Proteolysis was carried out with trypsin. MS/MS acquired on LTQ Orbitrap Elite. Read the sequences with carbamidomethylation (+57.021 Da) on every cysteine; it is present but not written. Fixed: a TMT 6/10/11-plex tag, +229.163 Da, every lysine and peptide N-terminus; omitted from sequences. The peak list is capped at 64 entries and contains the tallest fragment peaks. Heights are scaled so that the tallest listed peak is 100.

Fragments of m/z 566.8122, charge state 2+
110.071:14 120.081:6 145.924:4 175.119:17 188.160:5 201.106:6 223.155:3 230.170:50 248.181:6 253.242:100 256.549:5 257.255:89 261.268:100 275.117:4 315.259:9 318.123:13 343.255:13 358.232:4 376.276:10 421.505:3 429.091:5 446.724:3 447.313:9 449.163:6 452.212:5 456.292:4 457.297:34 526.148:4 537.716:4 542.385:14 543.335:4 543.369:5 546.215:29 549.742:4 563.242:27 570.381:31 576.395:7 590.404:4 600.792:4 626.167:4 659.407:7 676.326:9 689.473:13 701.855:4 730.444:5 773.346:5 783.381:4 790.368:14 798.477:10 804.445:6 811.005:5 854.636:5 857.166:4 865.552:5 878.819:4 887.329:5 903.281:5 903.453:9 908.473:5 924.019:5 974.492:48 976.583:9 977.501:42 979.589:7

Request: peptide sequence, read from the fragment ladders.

The uncharged mass of the precursor at m/z 566.8122 (2+) is 1131.610 Da.

y series, read from the C-terminus, beginning at water plus a proton (19.018):
y1 175.119: +156.101 = R
y? 563.242: +388.123 = an unread stretch
y? 676.326: +113.084 = L/I
y? 790.368: +114.042 = N
Final y -> MH+: 342.25 = L/I with the terminal +229.16

b ladder, starting at 1.007 for a proton, read from the N-terminus:
b1 343.255: +342.248 = L/I with the terminal +229.16
b2 457.297: +114.042 = N
b3 570.381: +113.084 = L/I
b5 798.477: +228.096 = possibly D + L/I, or E + V, or M + P, or N + N (order not shown)
Between the last b ion and the whole peptide (MH+ - H2O): 316.13 = possibly C(+57.02) + R (order not shown)

Given the precursor mass, the b ion at 798.477 and the y ion at 175.119 break bonds that are 160.03 apart: C(+57.02)

Putting the steps together: LNL{228.096}CR. This is not a full sequence. Mass does not tell L from I, so L stands for either.

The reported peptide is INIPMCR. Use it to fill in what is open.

228.096 Da is PM, whose residues add up to 228.093.
The peptide's calculated mass is 1131.610 Da.

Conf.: 98%
Peak identities:
y1	175.119
y4	563.242
y5	676.326
y6	790.368
b1	343.255
b2	457.297
b3	570.381
b5	798.477
y2-NH3	318.123
y3-NH3	449.163
y4-NH3	546.215
y6-NH3	773.346
a1	315.259
a3	542.385
intact tag	230.170